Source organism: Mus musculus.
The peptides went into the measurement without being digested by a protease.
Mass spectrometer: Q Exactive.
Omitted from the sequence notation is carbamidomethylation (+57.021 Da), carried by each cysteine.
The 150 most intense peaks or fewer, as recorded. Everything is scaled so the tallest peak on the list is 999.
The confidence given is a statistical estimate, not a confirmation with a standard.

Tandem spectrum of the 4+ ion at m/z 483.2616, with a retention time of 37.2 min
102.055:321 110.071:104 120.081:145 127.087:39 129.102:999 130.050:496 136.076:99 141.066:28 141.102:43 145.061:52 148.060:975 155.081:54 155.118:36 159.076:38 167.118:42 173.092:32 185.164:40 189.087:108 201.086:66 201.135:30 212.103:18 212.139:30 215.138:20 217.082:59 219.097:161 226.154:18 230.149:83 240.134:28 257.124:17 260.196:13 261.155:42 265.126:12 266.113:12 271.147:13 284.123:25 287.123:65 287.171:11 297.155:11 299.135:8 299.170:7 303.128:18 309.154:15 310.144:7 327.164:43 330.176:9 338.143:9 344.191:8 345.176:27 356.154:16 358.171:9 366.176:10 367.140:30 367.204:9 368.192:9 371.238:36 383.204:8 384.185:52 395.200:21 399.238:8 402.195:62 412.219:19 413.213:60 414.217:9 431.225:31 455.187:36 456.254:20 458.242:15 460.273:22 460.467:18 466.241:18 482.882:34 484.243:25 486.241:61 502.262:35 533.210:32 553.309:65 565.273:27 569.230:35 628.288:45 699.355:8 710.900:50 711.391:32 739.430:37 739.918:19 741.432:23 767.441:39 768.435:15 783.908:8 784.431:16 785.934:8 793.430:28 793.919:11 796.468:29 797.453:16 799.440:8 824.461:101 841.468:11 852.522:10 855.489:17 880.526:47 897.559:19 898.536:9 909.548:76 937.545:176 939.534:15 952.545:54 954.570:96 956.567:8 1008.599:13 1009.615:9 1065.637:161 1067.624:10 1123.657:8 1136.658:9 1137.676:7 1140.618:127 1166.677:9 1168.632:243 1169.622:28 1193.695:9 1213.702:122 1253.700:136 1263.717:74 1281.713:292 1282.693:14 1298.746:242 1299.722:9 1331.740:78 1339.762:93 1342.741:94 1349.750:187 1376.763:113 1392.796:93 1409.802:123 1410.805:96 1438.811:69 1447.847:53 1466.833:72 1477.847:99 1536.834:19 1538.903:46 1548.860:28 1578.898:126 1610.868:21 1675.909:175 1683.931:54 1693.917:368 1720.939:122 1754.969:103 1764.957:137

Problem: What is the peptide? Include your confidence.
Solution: DTKGPEIRTGLIKGSGTAE (very high, 99%)

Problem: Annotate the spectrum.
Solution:
mz,ion
102.055,immonium E
130.050,y1-H2O
148.060,y1
173.092,b3(2+)
189.087,a2
201.086,y2-H2O
217.082,b2
219.097,y2
266.113,internal GPE-H2O
284.123,internal GPE
287.171,internal TKG
303.128,internal GSGT
327.164,b3-H2O
330.176,internal KGSG
345.176,b3
371.238,internal IRT
384.185,b4-H2O
402.195,b4
412.219,internal KGPE
458.242,y10-NH3(2+)
628.288,b6
784.431,y16-H2O(2+)
793.430,y16(2+)
1168.632,b11
1281.713,b12
1409.802,b13
1410.805,b13 iso1
1466.833,b14
1536.834,b15-NH3
1693.917,b17-H2O
1764.957,b18-H2O

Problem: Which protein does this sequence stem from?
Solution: Pyruvate kinase PKM (Pkm, P52480), residues 113 to 131.